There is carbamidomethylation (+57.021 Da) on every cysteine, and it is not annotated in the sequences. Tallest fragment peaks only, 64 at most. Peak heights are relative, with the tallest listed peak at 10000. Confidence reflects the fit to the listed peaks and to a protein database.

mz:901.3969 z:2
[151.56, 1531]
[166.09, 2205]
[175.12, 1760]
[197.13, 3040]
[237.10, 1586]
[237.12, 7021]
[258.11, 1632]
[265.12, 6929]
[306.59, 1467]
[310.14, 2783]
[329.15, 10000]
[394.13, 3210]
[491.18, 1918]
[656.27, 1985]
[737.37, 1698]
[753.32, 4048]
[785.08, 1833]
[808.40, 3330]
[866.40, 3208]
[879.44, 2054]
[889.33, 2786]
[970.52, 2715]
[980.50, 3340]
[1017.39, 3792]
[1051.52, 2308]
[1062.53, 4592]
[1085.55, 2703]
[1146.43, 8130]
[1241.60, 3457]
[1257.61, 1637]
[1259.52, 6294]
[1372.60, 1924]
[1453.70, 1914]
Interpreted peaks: 166.09 (y1), 329.15 (y2), 394.13 (b3), 889.33 (b7), 1017.39 (b8), 1146.43 (b9), 1259.52 (b10), 1372.60 (b11), 310.14 (int DPP), 753.32 (int PPDWQE)
Best candidate: YDDPPDWQEILTYF
Est. probability: 0.99
PTMs: none; Calculated mass: 1800.7883 Da; Precursor mass error: -5.0 ppm; Cleavages seen: 8 of 13; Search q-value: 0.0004; Termini: one end was not made by the enzyme

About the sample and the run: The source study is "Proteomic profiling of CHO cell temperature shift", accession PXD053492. This one is from Cricetulus griseus. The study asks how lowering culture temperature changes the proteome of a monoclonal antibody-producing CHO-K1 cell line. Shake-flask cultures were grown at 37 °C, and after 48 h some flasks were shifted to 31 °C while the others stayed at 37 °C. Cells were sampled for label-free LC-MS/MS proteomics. Digestion of the proteins employed trypsin. Instrument and fragmentation method: Orbitrap Eclipse, HCD.